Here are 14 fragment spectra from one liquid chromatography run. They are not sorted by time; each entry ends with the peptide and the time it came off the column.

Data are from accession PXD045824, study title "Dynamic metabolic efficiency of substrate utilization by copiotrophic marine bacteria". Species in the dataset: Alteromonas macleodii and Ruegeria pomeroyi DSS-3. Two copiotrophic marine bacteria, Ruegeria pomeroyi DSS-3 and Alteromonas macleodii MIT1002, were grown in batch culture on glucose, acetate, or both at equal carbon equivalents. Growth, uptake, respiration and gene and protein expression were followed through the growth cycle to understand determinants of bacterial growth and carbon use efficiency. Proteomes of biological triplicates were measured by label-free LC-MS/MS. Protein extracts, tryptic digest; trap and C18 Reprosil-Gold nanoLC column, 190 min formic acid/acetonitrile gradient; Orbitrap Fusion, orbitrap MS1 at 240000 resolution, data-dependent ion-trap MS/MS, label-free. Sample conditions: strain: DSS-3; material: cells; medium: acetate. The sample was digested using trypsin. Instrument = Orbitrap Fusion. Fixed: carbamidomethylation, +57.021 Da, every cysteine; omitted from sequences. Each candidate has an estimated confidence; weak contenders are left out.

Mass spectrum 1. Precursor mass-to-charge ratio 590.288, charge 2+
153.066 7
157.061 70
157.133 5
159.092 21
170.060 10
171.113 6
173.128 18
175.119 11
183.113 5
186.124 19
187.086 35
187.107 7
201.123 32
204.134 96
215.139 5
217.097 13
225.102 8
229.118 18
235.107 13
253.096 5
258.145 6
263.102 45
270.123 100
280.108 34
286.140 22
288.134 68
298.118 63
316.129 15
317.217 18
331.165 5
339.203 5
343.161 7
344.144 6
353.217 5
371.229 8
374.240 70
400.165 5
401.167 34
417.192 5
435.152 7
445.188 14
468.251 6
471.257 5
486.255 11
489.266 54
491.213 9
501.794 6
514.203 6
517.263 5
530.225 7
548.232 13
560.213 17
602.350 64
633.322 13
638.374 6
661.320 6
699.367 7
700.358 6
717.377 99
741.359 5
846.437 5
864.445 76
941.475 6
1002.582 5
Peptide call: EWFDLDGIGK, 99%
Labelled peaks:
204.134 → y2+
317.217 → y3+
374.240 → y4+
489.266 → y5+
602.350 → y6+
717.377 → y7+
864.445 → y8+
316.129 → b2+
186.124 → y2-H2O+
187.107 → y2-NH3+
471.257 → y5-H2O+
699.367 → y7-H2O+
846.437 → y8-H2O+
298.118 → b2-H2O+
445.188 → b3-H2O+
560.213 → b4-H2O+
288.134 → a2+
171.113 → internal-GI
201.123 → internal-DL-CO
229.118 → internal-DL
235.107 → internal-FD-CO
263.102 → internal-FD
286.140 → internal-LDG
343.161 → internal-DGIG
344.144 → internal-DLD
401.167 → internal-DLDG
491.213 → internal-FDLD
159.092 → imm(W)
RT: 113.4 min

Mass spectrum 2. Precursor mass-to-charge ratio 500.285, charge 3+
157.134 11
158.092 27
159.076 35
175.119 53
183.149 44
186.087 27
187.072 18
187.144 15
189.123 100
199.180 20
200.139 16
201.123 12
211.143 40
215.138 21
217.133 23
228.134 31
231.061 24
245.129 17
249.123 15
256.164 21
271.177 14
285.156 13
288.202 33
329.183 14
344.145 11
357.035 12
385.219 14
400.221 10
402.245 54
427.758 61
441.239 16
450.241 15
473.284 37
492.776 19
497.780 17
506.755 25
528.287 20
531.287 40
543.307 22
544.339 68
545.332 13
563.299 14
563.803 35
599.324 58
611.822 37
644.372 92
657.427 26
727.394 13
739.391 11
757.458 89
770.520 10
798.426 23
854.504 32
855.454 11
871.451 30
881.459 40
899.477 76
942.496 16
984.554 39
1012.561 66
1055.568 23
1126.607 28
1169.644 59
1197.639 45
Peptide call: AAIMRPSATLNAIIG, 99%
Labelled peaks:
189.123 → y2+
256.164 → b3+
543.307 → b5+
727.394 → b7+
798.426 → b8+
899.477 → b9+
450.241 → b9++
1012.561 → b10+
1126.607 → b11+
563.803 → b11++
1197.639 → b12+
599.324 → b12++
881.459 → b9-H2O+
441.239 → b9-H2O++
497.780 → b10-H2O++
1169.644 → a12+
329.183 → internal-TLN
400.221 → internal-ATLN
RT: 105.2 min

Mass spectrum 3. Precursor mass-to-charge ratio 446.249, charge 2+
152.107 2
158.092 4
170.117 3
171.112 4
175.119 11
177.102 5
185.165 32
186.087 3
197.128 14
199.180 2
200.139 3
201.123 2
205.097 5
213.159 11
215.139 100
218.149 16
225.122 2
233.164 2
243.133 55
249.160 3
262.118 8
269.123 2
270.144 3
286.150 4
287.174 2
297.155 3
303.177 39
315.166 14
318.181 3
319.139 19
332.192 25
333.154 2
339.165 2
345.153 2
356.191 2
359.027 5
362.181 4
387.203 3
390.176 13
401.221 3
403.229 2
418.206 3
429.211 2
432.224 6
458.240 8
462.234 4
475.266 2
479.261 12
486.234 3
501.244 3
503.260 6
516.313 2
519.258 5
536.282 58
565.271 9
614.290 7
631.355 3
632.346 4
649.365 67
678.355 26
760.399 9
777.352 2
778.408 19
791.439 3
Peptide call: LEIGFNAK, 99%
Labelled peaks:
218.149 → y2+
332.192 → y3+
479.261 → y4+
536.282 → y5+
649.365 → y6+
778.408 → y7+
243.133 → b2+
200.139 → y2-H2O+
201.123 → y2-NH3+
315.166 → y3-NH3+
462.234 → y4-NH3+
519.258 → y5-NH3+
760.399 → y7-H2O+
225.122 → b2-H2O+
215.139 → a2+
158.092 → internal-NA-CO
171.112 → internal-IG
177.102 → internal-GF-CO
186.087 → internal-NA
205.097 → internal-GF
262.118 → internal-FN
318.181 → internal-IGF
319.139 → internal-GFN
333.154 → internal-FNA
390.176 → internal-GFNA
432.224 → internal-IGFN
Probable co-eluting peptide: VILFDQR, charge 2, m/z 445.76; its peaks: y1+ 175.119, b2+ 213.159, y2+ 303.177, y3+ 418.206, y4+ 565.271, y5+ 678.355, y6+ 791.439
RT: 75.5 min

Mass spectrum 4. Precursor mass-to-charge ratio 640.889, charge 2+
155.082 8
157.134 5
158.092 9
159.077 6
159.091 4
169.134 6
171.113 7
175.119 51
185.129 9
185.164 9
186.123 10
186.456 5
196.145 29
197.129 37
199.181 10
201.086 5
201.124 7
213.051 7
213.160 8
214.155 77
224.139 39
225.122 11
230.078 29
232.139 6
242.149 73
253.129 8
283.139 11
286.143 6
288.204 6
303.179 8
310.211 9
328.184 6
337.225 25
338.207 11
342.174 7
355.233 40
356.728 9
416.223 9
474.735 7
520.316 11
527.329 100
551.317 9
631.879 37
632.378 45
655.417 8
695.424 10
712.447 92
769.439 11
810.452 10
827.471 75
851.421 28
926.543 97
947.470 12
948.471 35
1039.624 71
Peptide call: QLIVDGKPVVGR, 99%
Labelled peaks:
175.119 → y1+
232.139 → y2+
527.329 → y5+
655.417 → y6+
712.447 → y7+
356.728 → y7++
827.471 → y8+
926.543 → y9+
1039.624 → y10+
520.316 → y10++
242.149 → b2+
355.233 → b3+
158.092 → y1-NH3+
695.424 → y7-NH3+
810.452 → y8-NH3+
224.139 → b2-H2O+
225.122 → b2-NH3+
337.225 → b3-H2O+
338.207 → b3-NH3+
551.317 → b5-H2O+
214.155 → a2+
631.879 → precursor-H2O++
632.378 → precursor-NH3++
169.134 → internal-PV-CO
185.164 → internal-IV-CO
186.123 → internal-GK
197.129 → internal-PV
213.160 → internal-IV
328.184 → internal-IVD
RT: 62.9 min

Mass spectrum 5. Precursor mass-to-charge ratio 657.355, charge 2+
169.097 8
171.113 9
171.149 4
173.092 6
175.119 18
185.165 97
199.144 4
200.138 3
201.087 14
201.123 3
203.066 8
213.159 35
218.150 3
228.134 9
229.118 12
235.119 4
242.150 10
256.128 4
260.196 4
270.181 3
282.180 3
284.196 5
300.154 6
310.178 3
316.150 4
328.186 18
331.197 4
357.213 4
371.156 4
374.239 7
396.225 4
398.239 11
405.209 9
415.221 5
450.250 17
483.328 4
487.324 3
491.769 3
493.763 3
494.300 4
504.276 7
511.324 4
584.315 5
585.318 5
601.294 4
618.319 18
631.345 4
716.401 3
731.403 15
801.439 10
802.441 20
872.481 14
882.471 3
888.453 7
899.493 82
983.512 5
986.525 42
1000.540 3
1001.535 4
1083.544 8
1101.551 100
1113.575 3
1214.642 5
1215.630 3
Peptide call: VIDSPALNVTER, 99%
Labelled peaks:
175.119 → y1+
405.209 → y3+
504.276 → y4+
618.319 → y5+
731.403 → y6+
802.441 → y7+
899.493 → y8+
450.250 → y8++
986.525 → y9+
493.763 → y9++
1101.551 → y10+
1214.642 → y11+
213.159 → b2+
328.186 → b3+
415.221 → b4+
601.294 → y5-NH3+
882.471 → y8-NH3+
1083.544 → y10-H2O+
310.178 → b3-H2O+
185.165 → a2+
169.097 → internal-PA
200.138 → internal-LN-CO
201.123 → internal-VT
203.066 → internal-DS
228.134 → internal-LN
229.118 → internal-ID
256.128 → internal-SPA
282.180 → internal-PAL
316.150 → internal-IDS
371.156 → internal-DSPA
396.225 → internal-PALN
398.239 → internal-ALNV
Probable co-eluting peptide: VAAALGDAGVSINR, charge 2, m/z 657.36; its peaks: b2+ 171.113, b3+ 242.150, y7+ 716.401, y9+ 888.453, y10+ 1001.535
RT: 71.9 min

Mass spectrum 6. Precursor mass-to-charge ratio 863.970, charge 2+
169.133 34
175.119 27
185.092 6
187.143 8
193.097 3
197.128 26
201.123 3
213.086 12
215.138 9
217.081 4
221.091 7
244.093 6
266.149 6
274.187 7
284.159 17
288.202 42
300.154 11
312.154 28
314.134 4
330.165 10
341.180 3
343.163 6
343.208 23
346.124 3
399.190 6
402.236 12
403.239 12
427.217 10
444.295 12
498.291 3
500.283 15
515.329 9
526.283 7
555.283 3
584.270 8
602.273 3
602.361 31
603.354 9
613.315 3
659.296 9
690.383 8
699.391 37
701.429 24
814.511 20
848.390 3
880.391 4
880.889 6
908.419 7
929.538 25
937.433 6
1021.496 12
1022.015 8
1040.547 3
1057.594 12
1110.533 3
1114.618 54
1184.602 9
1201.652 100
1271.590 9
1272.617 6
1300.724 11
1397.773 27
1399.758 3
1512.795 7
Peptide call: ITDPVSGQDIVSAGIVR, 99%
Labelled peaks:
175.119 → y1+
274.187 → y2+
444.295 → y4+
515.329 → y5+
602.361 → y6+
701.429 → y7+
814.511 → y8+
929.538 → y9+
1057.594 → y10+
1114.618 → y11+
1201.652 → y12+
1300.724 → y13+
1397.773 → y14+
699.391 → y14++
1512.795 → y15+
215.138 → b2+
330.165 → b3+
427.217 → b4+
526.283 → b5+
613.315 → b6+
690.383 → y14-H2O++
197.128 → b2-H2O+
312.154 → b3-H2O+
187.143 → a2+
498.291 → a5+
185.092 → internal-DP-CO
213.086 → internal-DP
217.081 → internal-TD
244.093 → internal-QD
266.149 → internal-PVS-H2O
284.159 → internal-PVS
314.134 → internal-TDP
341.180 → internal-PVSG
399.190 → internal-DPVS
584.270 → internal-PVSGQD
RT: 93.3 min

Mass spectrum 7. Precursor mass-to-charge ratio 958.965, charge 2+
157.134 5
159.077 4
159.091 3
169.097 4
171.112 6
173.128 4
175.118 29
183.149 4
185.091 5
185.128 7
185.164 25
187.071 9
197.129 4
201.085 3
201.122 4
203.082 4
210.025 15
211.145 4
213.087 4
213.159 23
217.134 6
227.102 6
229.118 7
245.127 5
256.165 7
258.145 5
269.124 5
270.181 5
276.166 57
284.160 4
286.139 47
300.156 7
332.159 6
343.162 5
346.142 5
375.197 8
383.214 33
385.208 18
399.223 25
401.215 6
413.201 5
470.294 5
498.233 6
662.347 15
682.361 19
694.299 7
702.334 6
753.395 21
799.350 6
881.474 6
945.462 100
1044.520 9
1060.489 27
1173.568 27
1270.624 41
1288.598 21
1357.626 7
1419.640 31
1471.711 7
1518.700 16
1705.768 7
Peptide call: IVGEVMDIDPADLTGDTR, 99%
Labelled peaks:
175.118 → y1+
276.166 → y2+
662.347 → y6+
945.462 → y9+
1060.489 → y10+
1173.568 → y11+
1288.598 → y12+
1419.640 → y13+
1518.700 → y14+
213.159 → b2+
270.181 → b3+
399.223 → b4+
185.164 → a2+
159.077 → internal-TG
169.097 → internal-PA
185.091 → internal-DP-CO
187.071 → internal-GE
201.122 → internal-EV-CO
213.087 → internal-DP
229.118 → internal-EV
286.139 → internal-VGE
300.156 → internal-ADL
346.142 → internal-VMD
385.208 → internal-VGEV
RT: 108.7 min

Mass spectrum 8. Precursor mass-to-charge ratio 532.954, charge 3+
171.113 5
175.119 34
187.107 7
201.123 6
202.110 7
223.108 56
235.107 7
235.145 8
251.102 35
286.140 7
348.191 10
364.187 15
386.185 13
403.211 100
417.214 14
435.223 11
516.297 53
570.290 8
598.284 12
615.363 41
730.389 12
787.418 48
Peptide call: SYLAYVLGDVLPMR, 99%
Labelled peaks:
175.119 → y1+
403.211 → y3+
202.110 → y3++
516.297 → y4+
615.363 → y5+
730.389 → y6+
787.418 → y7+
251.102 → b2+
364.187 → b3+
435.223 → b4+
598.284 → b5+
386.185 → y3-NH3+
417.214 → b4-H2O+
223.108 → a2+
570.290 → a5+
171.113 → internal-LG
235.107 → internal-AY
286.140 → internal-LGD
348.191 → internal-YLA
RT: 136.8 min

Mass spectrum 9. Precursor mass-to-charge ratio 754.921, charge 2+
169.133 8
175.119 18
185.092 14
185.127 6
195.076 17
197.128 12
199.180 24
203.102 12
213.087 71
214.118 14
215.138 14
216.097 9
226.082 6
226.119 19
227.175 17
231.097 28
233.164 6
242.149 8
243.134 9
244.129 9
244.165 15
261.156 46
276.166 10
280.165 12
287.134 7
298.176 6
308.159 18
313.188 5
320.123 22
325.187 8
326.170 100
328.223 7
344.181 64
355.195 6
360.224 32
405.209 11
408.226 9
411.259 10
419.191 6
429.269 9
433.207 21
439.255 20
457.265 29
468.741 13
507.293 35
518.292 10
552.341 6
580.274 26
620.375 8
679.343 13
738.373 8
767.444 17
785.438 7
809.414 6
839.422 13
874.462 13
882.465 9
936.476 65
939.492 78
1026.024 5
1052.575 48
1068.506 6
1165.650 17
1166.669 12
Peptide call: ETLLIGDFLFVNK, 99%
Labelled peaks:
261.156 → y2+
360.224 → y3+
507.293 → y4+
620.375 → y5+
767.444 → y6+
882.465 → y7+
939.492 → y8+
1052.575 → y9+
1165.650 → y10+
231.097 → b2+
344.181 → b3+
457.265 → b4+
244.129 → y2-NH3+
213.087 → b2-H2O+
326.170 → b3-H2O+
439.255 → b4-H2O+
552.341 → b5-H2O+
203.102 → a2+
429.269 → a4+
197.128 → internal-TL-H2O
199.180 → internal-LL-CO
214.118 → internal-VN
215.138 → internal-TL
227.175 → internal-LL
320.123 → internal-GDF
328.223 → internal-TLL
408.226 → internal-FLF
433.207 → internal-IGDF
RT: 135.9 min

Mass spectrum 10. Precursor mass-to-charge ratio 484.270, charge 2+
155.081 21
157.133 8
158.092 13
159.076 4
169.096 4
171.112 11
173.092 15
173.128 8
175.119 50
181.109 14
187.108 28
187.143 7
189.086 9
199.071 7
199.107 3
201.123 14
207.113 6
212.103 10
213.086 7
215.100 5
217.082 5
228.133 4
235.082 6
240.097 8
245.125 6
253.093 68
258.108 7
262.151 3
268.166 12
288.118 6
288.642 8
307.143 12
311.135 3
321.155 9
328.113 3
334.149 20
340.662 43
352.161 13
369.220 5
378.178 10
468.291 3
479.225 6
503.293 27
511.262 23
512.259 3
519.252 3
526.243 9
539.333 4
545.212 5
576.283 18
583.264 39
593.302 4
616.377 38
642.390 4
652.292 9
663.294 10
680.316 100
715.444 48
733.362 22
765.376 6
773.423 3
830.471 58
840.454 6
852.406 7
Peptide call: HDVLGALSR, 99%
Labelled peaks:
175.119 → y1+
262.151 → y2+
503.293 → y5+
616.377 → y6+
715.444 → y7+
830.471 → y8+
253.093 → b2+
352.161 → b3+
593.302 → b6+
158.092 → y1-NH3+
245.125 → y2-NH3+
235.082 → b2-H2O+
334.149 → b3-H2O+
RT: 61.6 min

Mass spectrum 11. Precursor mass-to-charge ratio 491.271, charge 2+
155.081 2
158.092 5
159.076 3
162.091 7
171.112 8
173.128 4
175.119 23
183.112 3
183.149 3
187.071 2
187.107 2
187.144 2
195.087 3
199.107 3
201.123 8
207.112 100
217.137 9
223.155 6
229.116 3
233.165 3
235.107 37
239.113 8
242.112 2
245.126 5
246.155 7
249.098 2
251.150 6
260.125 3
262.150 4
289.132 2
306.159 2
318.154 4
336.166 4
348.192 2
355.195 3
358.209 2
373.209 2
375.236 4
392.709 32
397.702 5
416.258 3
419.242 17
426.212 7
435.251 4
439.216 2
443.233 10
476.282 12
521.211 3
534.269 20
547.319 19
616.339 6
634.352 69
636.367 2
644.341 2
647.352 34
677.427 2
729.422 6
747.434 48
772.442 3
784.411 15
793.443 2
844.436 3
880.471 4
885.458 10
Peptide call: SFLSATLSR, 99%
Labelled peaks:
175.119 → y1+
262.150 → y2+
375.236 → y3+
476.282 → y4+
547.319 → y5+
634.352 → y6+
747.434 → y7+
235.107 → b2+
348.192 → b3+
158.092 → y1-NH3+
245.126 → y2-NH3+
358.209 → y3-NH3+
616.339 → y6-H2O+
729.422 → y7-H2O+
207.112 → a2+
159.076 → internal-SA
173.128 → internal-LS-CO
183.112 → internal-LS-H2O
201.123 → internal-LS
242.112 → internal-SAT-H2O
260.125 → internal-SAT
373.209 → internal-LSAT
RT: 87.9 min

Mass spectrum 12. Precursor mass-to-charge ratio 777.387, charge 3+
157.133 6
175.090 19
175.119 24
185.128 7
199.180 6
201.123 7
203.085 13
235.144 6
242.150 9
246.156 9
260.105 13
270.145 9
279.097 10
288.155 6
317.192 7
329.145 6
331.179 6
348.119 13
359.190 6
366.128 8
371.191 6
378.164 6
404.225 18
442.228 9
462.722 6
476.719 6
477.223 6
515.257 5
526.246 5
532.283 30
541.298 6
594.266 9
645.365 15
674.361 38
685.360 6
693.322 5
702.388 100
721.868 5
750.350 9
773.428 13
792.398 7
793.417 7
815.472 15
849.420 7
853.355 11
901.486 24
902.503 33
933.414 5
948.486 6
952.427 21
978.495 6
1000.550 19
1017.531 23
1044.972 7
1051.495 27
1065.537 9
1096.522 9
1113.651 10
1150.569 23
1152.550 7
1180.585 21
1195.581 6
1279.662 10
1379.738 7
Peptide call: AMGVGDGHQVVVYDSLGLQSAAR, 99%
Labelled peaks:
175.119 → y1+
246.156 → y2+
317.192 → y3+
404.225 → y4+
532.283 → y5+
645.365 → y6+
702.388 → y7+
815.472 → y8+
902.503 → y9+
1017.531 → y10+
1180.585 → y11+
1279.662 → y12+
203.085 → b2+
260.105 → b3+
853.355 → b9+
952.427 → b10+
476.719 → b10++
1051.495 → b11+
526.246 → b11++
1150.569 → b12+
515.257 → y5-NH3+
685.360 → y7-NH3+
175.090 → a2+
201.123 → internal-SL
279.097 → internal-YD
329.145 → internal-GVGD
348.119 → internal-YDS-H2O
366.128 → internal-YDS
378.164 → internal-VYD
477.223 → b10++ iso1
Probable co-eluting peptide: LAGAELVQVPAAPYR, charge 2, m/z 777.93; its peaks: b2+ 185.128, b3+ 242.150, b5+ 442.228, y6+ 674.361, y7+ 773.428, y8+ 901.486, y9+ 1000.550
RT: 92.5 min

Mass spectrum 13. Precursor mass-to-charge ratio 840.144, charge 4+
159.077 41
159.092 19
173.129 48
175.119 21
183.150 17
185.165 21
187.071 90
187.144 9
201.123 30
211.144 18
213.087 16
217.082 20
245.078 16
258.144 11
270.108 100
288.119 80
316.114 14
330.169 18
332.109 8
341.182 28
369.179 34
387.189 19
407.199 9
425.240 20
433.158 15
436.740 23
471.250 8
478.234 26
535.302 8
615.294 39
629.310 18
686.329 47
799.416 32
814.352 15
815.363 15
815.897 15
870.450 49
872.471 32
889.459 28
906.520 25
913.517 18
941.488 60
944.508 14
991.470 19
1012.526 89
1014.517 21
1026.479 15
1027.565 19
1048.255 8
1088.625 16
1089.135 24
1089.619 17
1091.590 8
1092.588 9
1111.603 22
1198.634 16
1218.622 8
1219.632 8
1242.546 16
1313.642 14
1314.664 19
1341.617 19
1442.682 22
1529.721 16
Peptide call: GETVADEIGGHFAQTDVTSEDSVAAAIAHAMEK, 99%
Labelled peaks:
407.199 → y3+
478.234 → y4+
615.294 → y5+
686.329 → y6+
799.416 → y7+
870.450 → y8+
941.488 → y9+
471.250 → y9++
1012.526 → y10+
1111.603 → y11+
1198.634 → y12+
1313.642 → y13+
1442.682 → y14+
1529.721 → y15+
815.897 → y16++
187.071 → b2+
288.119 → b3+
387.189 → b4+
815.363 → b8+
258.144 → y2-H2O+
270.108 → b3-H2O+
369.179 → b4-H2O+
159.077 → a2+
173.129 → internal-TV-CO
201.123 → internal-TV
217.082 → internal-TD
245.078 → internal-DE
316.114 → internal-ADE
330.169 → internal-ETV
332.109 → internal-SED
433.158 → internal-TSED
RT: 126.6 min

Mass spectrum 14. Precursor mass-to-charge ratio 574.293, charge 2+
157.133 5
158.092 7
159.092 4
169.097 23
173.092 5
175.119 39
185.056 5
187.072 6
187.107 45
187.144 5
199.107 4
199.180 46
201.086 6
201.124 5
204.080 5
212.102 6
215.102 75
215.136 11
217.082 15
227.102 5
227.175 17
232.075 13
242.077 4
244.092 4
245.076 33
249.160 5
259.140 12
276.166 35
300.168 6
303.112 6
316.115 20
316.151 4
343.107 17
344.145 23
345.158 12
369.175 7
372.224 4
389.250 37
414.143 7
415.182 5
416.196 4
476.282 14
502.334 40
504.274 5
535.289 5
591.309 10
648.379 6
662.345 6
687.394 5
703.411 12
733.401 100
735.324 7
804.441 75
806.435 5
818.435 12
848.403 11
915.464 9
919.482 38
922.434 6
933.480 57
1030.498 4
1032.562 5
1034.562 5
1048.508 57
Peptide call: VDEACALLTR, 99%
Labelled peaks:
175.119 → y1+
276.166 → y2+
389.250 → y3+
502.334 → y4+
733.401 → y6+
804.441 → y7+
933.480 → y8+
1048.508 → y9+
215.102 → b2+
344.145 → b3+
415.182 → b4+
158.092 → y1-NH3+
259.140 → y2-NH3+
372.224 → y3-NH3+
915.464 → y8-H2O+
1030.498 → y9-H2O+
187.107 → a2+
316.151 → a3+
173.092 → internal-EA-CO
201.086 → internal-EA
204.080 → internal-AC-CO
217.082 → internal-DE-CO
232.075 → internal-AC
245.076 → internal-DE
303.112 → internal-ACA
316.115 → internal-DEA
345.158 → internal-CAL
416.196 → internal-ACAL
Probable co-eluting peptide: ILTDQVSLTR, charge 2, m/z 573.33; its peaks: b2+ 227.175, y4+ 476.282, y6+ 703.411, y7+ 818.435, y8+ 919.482, y9+ 1032.562
RT: 72.7 min